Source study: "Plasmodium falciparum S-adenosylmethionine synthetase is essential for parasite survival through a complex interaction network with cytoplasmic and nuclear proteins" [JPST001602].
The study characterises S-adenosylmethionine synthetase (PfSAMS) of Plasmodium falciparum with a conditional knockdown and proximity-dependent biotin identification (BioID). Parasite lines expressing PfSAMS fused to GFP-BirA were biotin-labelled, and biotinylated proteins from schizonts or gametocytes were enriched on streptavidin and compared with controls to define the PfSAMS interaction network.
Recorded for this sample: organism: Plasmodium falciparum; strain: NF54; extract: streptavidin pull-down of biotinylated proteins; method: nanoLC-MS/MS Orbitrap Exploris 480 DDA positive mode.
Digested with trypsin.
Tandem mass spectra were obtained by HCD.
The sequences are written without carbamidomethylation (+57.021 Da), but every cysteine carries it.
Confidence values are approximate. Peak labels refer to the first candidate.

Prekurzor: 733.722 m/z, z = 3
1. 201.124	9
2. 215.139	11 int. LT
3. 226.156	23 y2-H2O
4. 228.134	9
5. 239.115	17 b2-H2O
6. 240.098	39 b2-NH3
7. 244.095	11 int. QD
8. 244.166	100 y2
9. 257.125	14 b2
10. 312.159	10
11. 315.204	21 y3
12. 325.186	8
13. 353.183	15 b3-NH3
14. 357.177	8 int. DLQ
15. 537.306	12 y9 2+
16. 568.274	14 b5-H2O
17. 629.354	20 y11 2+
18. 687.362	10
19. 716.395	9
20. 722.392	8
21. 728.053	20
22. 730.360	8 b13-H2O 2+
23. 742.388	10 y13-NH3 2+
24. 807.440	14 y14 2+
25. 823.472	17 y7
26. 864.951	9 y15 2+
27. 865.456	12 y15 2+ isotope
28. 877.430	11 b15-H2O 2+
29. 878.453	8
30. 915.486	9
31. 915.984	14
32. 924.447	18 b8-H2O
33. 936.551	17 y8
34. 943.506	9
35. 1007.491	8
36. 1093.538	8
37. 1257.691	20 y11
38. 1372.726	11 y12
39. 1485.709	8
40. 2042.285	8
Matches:
1. QQLTDLQDPSHLTFFLAPK, firm
Mods: none; Molecular formula: C101H155N25O30; Theoretical neutral mass: 2198.1372 Da; Share of listed intensity explained: 74%; Bond coverage: 10 of 18; Observed mass: 2198.144 Da; Order taken from the database: L3-T4, L6-Q7, P9-S10, T13-L16, P18-K19